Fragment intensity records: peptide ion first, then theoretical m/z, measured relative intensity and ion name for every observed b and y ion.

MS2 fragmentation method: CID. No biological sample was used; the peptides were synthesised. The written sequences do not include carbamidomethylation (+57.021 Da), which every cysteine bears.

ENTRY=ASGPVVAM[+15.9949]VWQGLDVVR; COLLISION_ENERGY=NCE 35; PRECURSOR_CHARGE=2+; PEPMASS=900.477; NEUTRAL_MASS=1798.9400
# m/z|интенсивность|отнесение
274.1874|0.05|y2
313.1506|0.01|b4
373.2558|0.11|y3
412.2191|0.08|b5
488.2827|0.31|y4
511.2875|0.21|b6
536.3009|0.02|y9++
582.3246|0.08|b7
601.3668|0.08|y5
609.8186|0.01|y10++
645.3372|0.01|y11++
658.3882|0.83|y6
694.8714|0.28|y12++
729.3600|0.13|b8
744.4056|0.02|y13++
786.4468|0.40|y7
792.9319|0.33|y14++
821.4427|0.45|y15++
828.4284|0.35|b9
864.9587|0.06|y16++
972.5261|0.95|y8
1014.5077|0.16|b10
1071.5946|0.34|y9
1142.5663|0.34|b11
1199.5878|0.03|b12
1218.6300|0.43|y10
1289.6671|1.00|y11
1312.6719|0.17|b13
1388.7355|0.47|y12
1427.6987|0.08|b14
1487.8040|0.02|y13
1526.7672|0.08|b15
1625.8356|0.13|b16

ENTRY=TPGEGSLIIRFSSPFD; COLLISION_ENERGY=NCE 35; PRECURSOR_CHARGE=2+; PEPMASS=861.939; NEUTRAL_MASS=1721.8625
# m/z|интенсивность|отнесение
281.1132|0.08|y2
378.1660|0.60|y3
385.1718|0.09|b4
442.1932|0.03|b5
465.1980|0.36|y4
484.7455|0.02|y8++
512.7929|0.04|b10++
529.2253|0.02|b6
541.2875|0.02|y9++
552.2300|0.04|y5
586.3271|0.01|b11++
629.8431|0.05|b12++
641.3455|0.02|y11++
642.3093|0.12|b7
669.8563|0.05|y12++
673.3591|0.06|b13++
699.2985|0.18|y6
721.8856|0.08|b14++
734.3776|0.01|y13++
755.3934|0.26|b8
762.8883|0.13|y14++
795.4197|0.49|b15++
811.4147|0.40|y15++
855.3995|0.23|y7
868.4775|0.03|b9
968.4836|0.66|y8
1024.5786|0.34|b10
1081.5676|0.45|y9
1171.6470|0.35|b11
1194.6517|0.17|y10
1258.6790|0.59|b12
1281.6837|0.10|y11
1338.7052|0.25|y12
1345.7111|1.00|b13
1467.7478|0.03|y13
1524.7693|0.08|y14

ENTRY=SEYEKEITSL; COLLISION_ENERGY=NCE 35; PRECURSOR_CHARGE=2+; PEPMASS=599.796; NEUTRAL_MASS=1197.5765
# m/z|интенсивность|отнесение
217.0819|0.29|b2
219.1339|0.36|y2
320.1816|0.37|y3
380.1452|0.11|b3
433.2657|0.05|y4
440.2083|0.03|b7++
490.7322|0.06|b8++
491.7582|0.44|y8++
509.1878|0.19|b4
534.2482|0.46|b9++
556.2795|0.05|y9++
562.3083|0.13|y5
637.2828|0.10|b5
690.4033|0.25|y6
766.3254|0.10|b6
819.4458|0.26|y7
879.4094|0.80|b7
980.4571|0.83|b8
982.5092|1.00|y8
1067.4891|0.22|b9

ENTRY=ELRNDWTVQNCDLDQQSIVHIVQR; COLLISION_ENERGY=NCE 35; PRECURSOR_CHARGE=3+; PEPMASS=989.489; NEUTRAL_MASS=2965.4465
# m/z|интенсивность|отнесение
303.1775|0.05|y2
326.6981|0.06|y5++
376.2323|0.02|y6++
399.2350|0.02|b3
402.2459|0.28|y3
476.2903|0.06|y8++
513.2780|0.04|b4
515.3300|0.30|y4
540.3196|0.04|y9++
604.3489|0.18|y10++
628.3049|0.38|b5
652.3889|1.00|y5
661.8624|0.14|y11++
708.8199|0.02|b11++
718.4044|0.41|y12++
751.4573|0.88|y6
766.3334|0.04|b12++
775.9179|0.07|y13++
814.3842|0.22|b6
822.8754|0.03|b13++
855.9332|0.15|y14++
864.5414|0.32|y7
880.3889|0.07|b14++
912.9547|0.27|y15++
915.4319|0.22|b7
944.4182|0.06|b15++
951.5734|0.72|y8
976.9840|0.04|y16++
1008.4474|0.03|b16++
1014.5003|0.46|b8
1026.5182|0.14|y17++
1051.9635|0.02|b17++
1077.0420|0.10|y18++
1079.6320|0.27|y9
1108.5055|0.06|b18++
1142.5588|0.34|b9
1158.0397|0.02|b19++
1170.0817|0.51|y19++
1207.6906|0.20|y10
1226.5691|0.37|b20++
1227.5952|0.23|y20++
1256.6018|0.14|b10
1283.1112|0.38|b21++
1284.6166|0.29|y21++
1322.7175|0.21|y11
1332.6454|0.24|b22++
1362.6671|0.02|y22++
1396.6747|0.18|b23++
1416.6324|0.05|b11
1419.2092|0.02|y23++
1435.8016|0.07|y12
1531.6594|0.21|b12
1550.8285|0.06|y13
1644.7435|0.07|b13
1710.8591|0.02|y14
1759.7704|0.23|b14
1824.9021|0.02|y15
1887.8290|0.04|b15

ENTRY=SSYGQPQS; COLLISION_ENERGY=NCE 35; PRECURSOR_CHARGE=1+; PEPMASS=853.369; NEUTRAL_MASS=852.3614
# m/z|интенсивность|отнесение
331.1612|1.00|y3
395.1561|0.01|b4
459.2198|0.02|y4
516.2413|0.04|y5
523.2147|0.28|b5
620.2675|0.03|b6
679.3046|0.16|y6
748.3260|0.33|b7